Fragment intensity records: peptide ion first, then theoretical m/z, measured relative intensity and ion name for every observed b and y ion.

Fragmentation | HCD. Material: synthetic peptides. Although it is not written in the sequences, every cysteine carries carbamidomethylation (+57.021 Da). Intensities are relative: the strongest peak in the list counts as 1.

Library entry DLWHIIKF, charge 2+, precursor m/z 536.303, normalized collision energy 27
166.09,1.00 [y1]; 229.12,0.09 [b2]; 294.18,0.27 [y2]
329.21,0.08 [y5++]; 422.25,0.20 [y6++]; 478.79,0.09 [y7++]
552.26,0.15 [b4]; 657.41,0.20 [y5]; 665.34,0.38 [b5]
778.42,0.42 [b6]; 906.52,0.35 [b7]

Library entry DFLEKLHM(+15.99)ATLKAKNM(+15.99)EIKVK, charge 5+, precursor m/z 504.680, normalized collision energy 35
147.11,1.00 [y1]; 244.18,0.03 [y4++]; 246.18,0.27 [y2]
263.10,0.43 [b2]; 374.28,0.10 [y3]; 376.19,0.03 [b3]
439.24,0.07 [y7++]; 487.36,0.07 [y4]; 497.30,0.03 [y13+++]
503.29,0.07 [y8++]; 538.81,0.17 [y9++]; 546.31,0.07 [y14+++]
548.30,0.07 [b14+++]; 592.00,0.20 [y15+++]; 602.86,0.17 [y10++]
616.40,0.07 [y5]; 629.69,0.13 [y16+++]; 659.40,0.10 [y11++]
672.39,0.20 [y17+++]; 709.92,0.07 [y12++]; 715.40,0.10 [y18+++]
745.44,0.07 [y13++]; 818.96,0.03 [y14++]; 877.48,0.07 [y7]
887.49,0.03 [y15++]

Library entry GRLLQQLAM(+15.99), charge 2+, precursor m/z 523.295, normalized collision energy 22
166.05,0.89 [y1]; 214.13,0.03 [b2]; 237.09,0.66 [y2]
327.21,0.02 [b3]; 348.71,0.05 [b6++]; 350.17,0.17 [y3]
405.25,0.19 [b7++]; 440.30,0.14 [b4]; 440.77,0.23 [b8++]
478.23,0.14 [y4]; 568.36,0.23 [b5]; 606.29,0.08 [y5]
696.42,0.29 [b6]; 809.50,0.72 [b7]; 832.46,0.03 [y7]
880.54,1.00 [b8]

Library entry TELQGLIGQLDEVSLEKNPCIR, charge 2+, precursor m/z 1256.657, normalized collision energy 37
175.12,0.22 [y1]; 231.10,0.69 [b2]; 344.18,0.23 [b3]
529.26,0.25 [b5]; 545.29,1.00 [y4]; 642.35,0.26 [b6]
659.33,0.45 [y5]; 787.42,0.55 [y6]; 879.45,0.10 [y15++]
916.47,0.42 [y7]; 1029.55,0.20 [y8]; 1116.58,0.80 [y9]
1215.65,0.33 [y10]; 1344.69,0.57 [y11]; 1459.72,0.39 [y12]
1572.81,0.38 [y13]; 1757.89,0.74 [y15]

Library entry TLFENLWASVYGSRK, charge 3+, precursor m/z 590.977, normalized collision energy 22
215.14,0.13 [b2]; 362.21,0.01 [b3]; 527.28,0.01 [y9++]
640.84,0.03 [y11++]; 705.36,0.10 [y12++]; 778.90,1.00 [y13++]
835.44,0.02 [y14++]

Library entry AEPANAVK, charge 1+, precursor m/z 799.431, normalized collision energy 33
147.11,0.05 [y1]; 201.09,0.05 [b2]; 246.18,0.06 [y2]
298.14,0.07 [b3]; 317.22,0.14 [y3]; 369.18,0.04 [b4]
431.26,0.20 [y4]; 483.22,0.07 [b5]; 502.30,0.04 [y5]
554.26,0.34 [b6]; 599.35,1.00 [y6]; 653.33,0.09 [b7]
728.39,0.03 [y7]

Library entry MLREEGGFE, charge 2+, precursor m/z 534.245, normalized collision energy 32
148.06,0.57 [y1]; 245.13,0.01 [b2]; 295.13,0.18 [y2]
401.23,0.06 [b3]; 530.28,0.04 [b4]; 659.32,0.13 [b5]
716.34,0.10 [b6]; 773.36,1.00 [b7]; 823.36,0.13 [y7]
920.43,0.43 [b8]; 936.44,0.09 [y8]

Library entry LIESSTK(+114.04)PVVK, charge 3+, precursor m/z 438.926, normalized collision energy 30
147.11,0.30 [y1]; 173.13,0.02 [y3++]; 221.65,0.06 [y4++]
227.18,0.28 [b2]; 246.18,0.29 [y2]; 342.72,0.02 [y5++]
345.25,0.05 [y3]; 356.22,0.06 [b3]; 393.25,0.07 [y6++]
436.76,0.08 [y7++]; 442.30,1.00 [y4]; 443.25,0.02 [b4]
480.28,0.08 [y8++]; 544.80,0.04 [y9++]; 601.34,0.07 [y10++]
684.44,0.19 [y5]; 785.49,0.14 [y6]; 872.52,0.15 [y7]
959.55,0.21 [y8]; 1088.59,0.05 [y9]